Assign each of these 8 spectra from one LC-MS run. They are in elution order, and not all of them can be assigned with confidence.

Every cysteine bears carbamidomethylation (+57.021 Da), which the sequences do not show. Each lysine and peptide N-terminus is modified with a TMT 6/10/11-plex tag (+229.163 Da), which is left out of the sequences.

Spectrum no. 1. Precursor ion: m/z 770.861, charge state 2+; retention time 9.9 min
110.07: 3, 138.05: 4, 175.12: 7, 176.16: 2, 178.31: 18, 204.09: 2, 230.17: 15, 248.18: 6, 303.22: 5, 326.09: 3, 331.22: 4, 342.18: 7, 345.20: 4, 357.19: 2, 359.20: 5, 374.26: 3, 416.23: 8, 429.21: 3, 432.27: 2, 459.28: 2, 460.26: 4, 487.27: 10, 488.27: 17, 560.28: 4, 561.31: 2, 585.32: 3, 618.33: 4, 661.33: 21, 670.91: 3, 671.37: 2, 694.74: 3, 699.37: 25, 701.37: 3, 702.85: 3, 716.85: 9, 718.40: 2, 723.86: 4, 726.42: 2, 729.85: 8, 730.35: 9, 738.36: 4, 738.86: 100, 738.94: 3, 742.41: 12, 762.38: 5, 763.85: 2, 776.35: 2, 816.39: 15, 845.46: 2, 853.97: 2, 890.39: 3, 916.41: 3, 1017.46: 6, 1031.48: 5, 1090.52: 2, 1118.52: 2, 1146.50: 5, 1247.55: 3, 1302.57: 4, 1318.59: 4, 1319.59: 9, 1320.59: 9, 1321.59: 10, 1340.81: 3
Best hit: TETGM[Oxidation]DTNSPSR
Estimated confidence: 0.99
Monoisotopic mass: 1539.7038 Da
What each peak is: 175.12 y1 +R, 359.20 y3 +PS, 560.28 y5 +NS, 661.33 y6 +T, 776.35 y7 +D, 331.22 b1 +T, 460.26 b2 +E, 561.31 b3 +T, 618.33 b4 +G, 342.18 y3-17, 429.21 y4-17, 916.41 y9-64, 1017.46 y10-64, 1146.50 y11-64, 701.37 b5-64, 816.39 b6-64, 1031.48 b8-64, 1118.52 b9-64, 303.22 a1, 432.27 a2, 738.86 parent-64^2+, 230.17 tag ion

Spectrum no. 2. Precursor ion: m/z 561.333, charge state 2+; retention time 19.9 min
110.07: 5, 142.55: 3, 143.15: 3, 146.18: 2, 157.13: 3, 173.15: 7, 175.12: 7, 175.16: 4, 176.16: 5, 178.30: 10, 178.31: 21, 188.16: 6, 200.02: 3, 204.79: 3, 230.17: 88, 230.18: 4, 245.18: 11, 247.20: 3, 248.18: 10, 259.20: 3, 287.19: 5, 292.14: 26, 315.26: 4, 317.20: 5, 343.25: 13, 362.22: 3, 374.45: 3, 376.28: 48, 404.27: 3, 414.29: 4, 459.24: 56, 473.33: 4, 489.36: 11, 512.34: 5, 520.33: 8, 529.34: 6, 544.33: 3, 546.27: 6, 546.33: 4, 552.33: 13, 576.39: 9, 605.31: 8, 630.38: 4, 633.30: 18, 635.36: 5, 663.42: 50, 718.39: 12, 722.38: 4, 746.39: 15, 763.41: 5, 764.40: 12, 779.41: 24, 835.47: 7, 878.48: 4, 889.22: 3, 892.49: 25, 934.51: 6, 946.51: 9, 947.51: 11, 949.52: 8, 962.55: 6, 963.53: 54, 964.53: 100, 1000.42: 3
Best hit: GGDSSLK
Estimated confidence: 0.98
Monoisotopic mass: 1120.6494 Da
What each peak is: 376.28 y1 +K, 489.36 y2 +L, 576.39 y3 +S, 663.42 y4 +S, 835.47 y6 +GD, 287.19 b1 +G, 459.24 b3 +GD, 546.27 b4 +S, 633.30 b5 +S, 746.39 b6 +L, 259.20 a1, 605.31 a5, 718.39 a6, 552.33 parent-18^2+, 230.17 tag ion

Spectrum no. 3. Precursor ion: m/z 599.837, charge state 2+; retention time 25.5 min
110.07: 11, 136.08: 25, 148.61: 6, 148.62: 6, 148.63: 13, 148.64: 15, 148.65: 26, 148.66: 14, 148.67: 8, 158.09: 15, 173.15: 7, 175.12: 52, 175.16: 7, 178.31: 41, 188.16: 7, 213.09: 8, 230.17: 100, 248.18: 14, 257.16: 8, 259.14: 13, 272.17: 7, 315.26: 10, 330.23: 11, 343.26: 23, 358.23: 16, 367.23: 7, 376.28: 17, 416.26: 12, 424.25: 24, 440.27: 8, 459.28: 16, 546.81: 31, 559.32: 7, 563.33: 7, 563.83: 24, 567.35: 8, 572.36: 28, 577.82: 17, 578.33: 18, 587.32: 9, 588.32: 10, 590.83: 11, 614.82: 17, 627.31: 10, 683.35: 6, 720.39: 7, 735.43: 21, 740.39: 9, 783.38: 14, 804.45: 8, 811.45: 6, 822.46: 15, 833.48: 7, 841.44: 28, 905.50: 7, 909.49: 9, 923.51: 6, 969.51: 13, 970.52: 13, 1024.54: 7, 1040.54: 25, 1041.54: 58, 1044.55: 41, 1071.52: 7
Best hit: QTLYSTTR
Estimated confidence: 0.99
Monoisotopic mass: 1197.6556 Da
What each peak is: 175.12 y1 +R, 627.31 y5, 740.39 y6 +L, 841.44 y7 +T, 358.23 b1 +Q, 459.28 b2 +T, 572.36 b3 +L, 735.43 b4 +Y, 822.46 b5 +S, 923.51 b6 +T, 158.09 y1-17, 259.14 y2-17, 804.45 b5-18, 905.50 b6-18, 330.23 a1, 590.83 parent-18^2+, 136.08 immonium Y, 230.17 tag ion

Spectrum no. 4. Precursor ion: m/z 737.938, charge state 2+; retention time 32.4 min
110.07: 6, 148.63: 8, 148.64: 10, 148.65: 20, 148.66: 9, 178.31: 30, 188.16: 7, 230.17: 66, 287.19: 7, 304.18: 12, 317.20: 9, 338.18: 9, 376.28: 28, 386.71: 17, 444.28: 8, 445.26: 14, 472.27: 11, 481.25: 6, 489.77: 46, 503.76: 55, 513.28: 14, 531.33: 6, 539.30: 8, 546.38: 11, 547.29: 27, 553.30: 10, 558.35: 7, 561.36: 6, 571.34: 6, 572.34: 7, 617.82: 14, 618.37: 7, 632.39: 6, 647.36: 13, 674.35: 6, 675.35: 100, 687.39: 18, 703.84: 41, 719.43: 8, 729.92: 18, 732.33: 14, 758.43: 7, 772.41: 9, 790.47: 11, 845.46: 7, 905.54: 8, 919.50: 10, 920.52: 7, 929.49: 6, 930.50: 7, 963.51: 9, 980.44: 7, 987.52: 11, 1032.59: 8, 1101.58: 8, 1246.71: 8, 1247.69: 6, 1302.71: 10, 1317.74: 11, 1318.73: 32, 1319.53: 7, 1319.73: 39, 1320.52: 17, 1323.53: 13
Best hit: GGQVTQEGLK
Estimated confidence: 0.90
Monoisotopic mass: 1473.8557 Da
What each peak is: 376.28 y1 +K, 546.38 y3 +GL, 287.19 b1 +G, 472.27 b3 +GQ, 571.34 b4 +V, 929.49 b7 +TQE, 444.28 a3, 230.17 tag ion
Further peaks fit a co-eluting peptide: SQLEASAANK (2+), giving 445.26 b2, 558.35 b3, 561.36 y3, 632.39 y4, 687.39 b4, 719.43 y5, 758.43 b5, 790.47 y6, 845.46 b6, 919.50 y7, 1032.59 y8, 1101.58 b9

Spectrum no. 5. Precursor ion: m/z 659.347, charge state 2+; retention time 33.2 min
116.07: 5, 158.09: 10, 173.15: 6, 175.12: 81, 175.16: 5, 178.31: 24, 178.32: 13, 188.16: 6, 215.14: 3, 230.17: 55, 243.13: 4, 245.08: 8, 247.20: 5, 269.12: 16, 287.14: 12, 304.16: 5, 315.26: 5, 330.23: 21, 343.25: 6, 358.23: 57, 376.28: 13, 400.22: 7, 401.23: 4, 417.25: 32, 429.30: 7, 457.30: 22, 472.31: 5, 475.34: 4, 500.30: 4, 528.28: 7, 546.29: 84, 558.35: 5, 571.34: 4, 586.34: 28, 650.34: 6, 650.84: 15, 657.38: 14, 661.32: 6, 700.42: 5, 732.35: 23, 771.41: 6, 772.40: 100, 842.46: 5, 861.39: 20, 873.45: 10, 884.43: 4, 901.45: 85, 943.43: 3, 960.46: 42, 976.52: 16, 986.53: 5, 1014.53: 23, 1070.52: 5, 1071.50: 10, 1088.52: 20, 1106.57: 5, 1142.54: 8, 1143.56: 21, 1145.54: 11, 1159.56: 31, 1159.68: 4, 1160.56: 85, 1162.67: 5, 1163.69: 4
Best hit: QVEADELER
Estimated confidence: 0.99
Monoisotopic mass: 1316.6775 Da
What each peak is: 175.12 y1 +R, 304.16 y2 +E, 417.25 y3 +L, 546.29 y4 +E, 661.32 y5 +D, 732.35 y6 +A, 861.39 y7 +E, 960.46 y8 +V, 358.23 b1 +Q, 457.30 b2 +V, 586.34 b3 +E, 657.38 b4 +A, 772.40 b5 +D, 901.45 b6 +E, 1014.53 b7 +L, 158.09 y1-17, 287.14 y2-17, 400.22 y3-17, 528.28 y4-18, 943.43 y8-17, 330.23 a1, 429.30 a2, 558.35 a3, 873.45 a6, 986.53 a7, 650.34 parent-18^2+, 650.84 parent-17^2+, 215.14 internal EL-28, 243.13 internal EL, 245.08 internal DE, 230.17 tag ion

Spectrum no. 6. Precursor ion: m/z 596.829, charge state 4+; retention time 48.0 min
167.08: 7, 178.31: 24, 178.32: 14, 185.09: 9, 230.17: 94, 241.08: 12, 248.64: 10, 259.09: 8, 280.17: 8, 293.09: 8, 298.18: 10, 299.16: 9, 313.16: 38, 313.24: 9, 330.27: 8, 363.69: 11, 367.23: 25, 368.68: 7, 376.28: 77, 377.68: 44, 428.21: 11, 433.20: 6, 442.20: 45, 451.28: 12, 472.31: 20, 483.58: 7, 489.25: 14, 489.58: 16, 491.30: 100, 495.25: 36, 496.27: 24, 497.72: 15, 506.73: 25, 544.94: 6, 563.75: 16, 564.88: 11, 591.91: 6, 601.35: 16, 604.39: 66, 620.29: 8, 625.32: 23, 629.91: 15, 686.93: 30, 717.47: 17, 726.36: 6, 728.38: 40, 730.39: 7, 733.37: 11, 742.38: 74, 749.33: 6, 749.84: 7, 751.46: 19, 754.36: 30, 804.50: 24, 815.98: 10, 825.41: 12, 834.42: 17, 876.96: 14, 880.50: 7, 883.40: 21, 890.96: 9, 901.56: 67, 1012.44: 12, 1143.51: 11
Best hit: HEEEEENKPSLLDK
Estimated confidence: 0.99
Monoisotopic mass: 2383.2840 Da
What each peak is: 376.28 y1 +K, 491.30 y2 +D, 604.39 y3 +L, 717.47 y4 +L, 804.50 y5 +S, 901.56 y6 +P, 451.28 y6^2+, 629.91 y7^2+ +K, 686.93 y8^2+ +N, 751.46 y9^2+ +E, 815.98 y10^2+ +E, 880.50 y11^2+ +E, 367.23 b1 +H, 496.27 b2 +E, 248.64 b2^2+, 625.32 b3 +E, 313.16 b3^2+, 754.36 b4 +E, 377.68 b4^2+, 883.40 b5 +E, 442.20 b5^2+, 1012.44 b6 +E, 506.73 b6^2+, 563.75 b7^2+ +N, 742.38 b8^2+ +K, 495.25 b8^3+, 834.42 b10^2+ +PS, 890.96 b11^2+ +L, 368.68 b4-18^2+, 433.20 b5-18^2+, 497.72 b6-18^2+, 733.37 b8-18^2+, 825.41 b10-18^2+, 726.36 a4, 167.08 internal PS-18, 185.09 internal PS, 241.08 internal EE-18, 259.09 internal EE, 280.17 internal PSL-18, 298.18 internal PSL, 472.31 internal NK, 601.35 internal ENK, 730.39 internal EENK, 230.17 tag ion

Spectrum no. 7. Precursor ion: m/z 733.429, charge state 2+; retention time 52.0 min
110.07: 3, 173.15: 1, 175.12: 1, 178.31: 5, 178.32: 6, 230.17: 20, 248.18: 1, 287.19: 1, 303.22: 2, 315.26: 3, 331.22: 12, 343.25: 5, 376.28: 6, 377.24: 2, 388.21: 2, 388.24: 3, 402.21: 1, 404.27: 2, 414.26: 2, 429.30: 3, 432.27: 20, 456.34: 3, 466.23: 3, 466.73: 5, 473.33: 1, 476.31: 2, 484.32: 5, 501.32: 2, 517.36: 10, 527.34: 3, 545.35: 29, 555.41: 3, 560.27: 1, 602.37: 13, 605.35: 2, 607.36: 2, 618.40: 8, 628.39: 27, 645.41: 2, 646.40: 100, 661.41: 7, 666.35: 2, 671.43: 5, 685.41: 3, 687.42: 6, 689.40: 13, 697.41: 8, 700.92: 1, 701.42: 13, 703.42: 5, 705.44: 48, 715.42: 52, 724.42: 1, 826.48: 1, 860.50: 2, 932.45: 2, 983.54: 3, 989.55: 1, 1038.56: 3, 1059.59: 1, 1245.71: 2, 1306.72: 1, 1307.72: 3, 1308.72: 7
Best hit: SAAASSMAALK
Estimated confidence: 0.45
Other candidates: FVEGPVSGSK as its M+1 isotope (0.15)
The evidence is split between these peptides.
What each peak is for the first candidate: 376.28 y1 +K, 388.24 b2 +SA, 989.55 y8-18, 724.42 parent-18^2+, 230.17 tag ion

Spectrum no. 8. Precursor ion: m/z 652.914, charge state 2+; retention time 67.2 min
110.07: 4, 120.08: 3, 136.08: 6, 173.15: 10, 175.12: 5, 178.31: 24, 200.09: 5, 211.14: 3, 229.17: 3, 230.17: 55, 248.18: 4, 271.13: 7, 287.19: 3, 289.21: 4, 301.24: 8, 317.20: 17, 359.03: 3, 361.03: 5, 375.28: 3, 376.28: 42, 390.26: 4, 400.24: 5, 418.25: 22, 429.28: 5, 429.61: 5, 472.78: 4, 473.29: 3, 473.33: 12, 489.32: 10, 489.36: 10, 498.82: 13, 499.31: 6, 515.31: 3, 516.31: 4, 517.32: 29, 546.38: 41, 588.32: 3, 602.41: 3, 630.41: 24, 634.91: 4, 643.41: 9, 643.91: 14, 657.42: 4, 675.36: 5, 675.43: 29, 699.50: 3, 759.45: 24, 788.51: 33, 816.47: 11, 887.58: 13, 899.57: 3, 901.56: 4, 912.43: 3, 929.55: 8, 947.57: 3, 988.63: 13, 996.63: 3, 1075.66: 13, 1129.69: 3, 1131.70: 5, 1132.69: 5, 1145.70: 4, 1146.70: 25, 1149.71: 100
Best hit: STVLEGLK
Estimated confidence: 0.99
Monoisotopic mass: 1303.8117 Da
What each peak is: 376.28 y1 +K, 489.36 y2 +L, 546.38 y3 +G, 675.43 y4 +E, 788.51 y5 +L, 887.58 y6 +V, 988.63 y7 +T, 317.20 b1 +S, 418.25 b2 +T, 517.32 b3 +V, 630.41 b4 +L, 759.45 b5 +E, 816.47 b6 +G, 929.55 b7 +L, 657.42 y4-18, 400.24 b2-18, 499.31 b3-18, 289.21 a1, 390.26 a2, 489.32 a3, 602.41 a4, 901.56 a7, 643.91 parent-18^2+, 230.17 tag ion

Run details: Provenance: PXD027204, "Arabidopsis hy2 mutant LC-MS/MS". This one is from Arabidopsis thaliana. Sample conditions: strain: Col-4; material: seedlings; genotype: wild type; medium: half-strength Murashige and Skoog, 1% sucrose, agar; fraction: 5. The peptides come from proteins digested with trypsin. The fragmentation method was HCD, and the measurements were made on Orbitrap Fusion Lumos.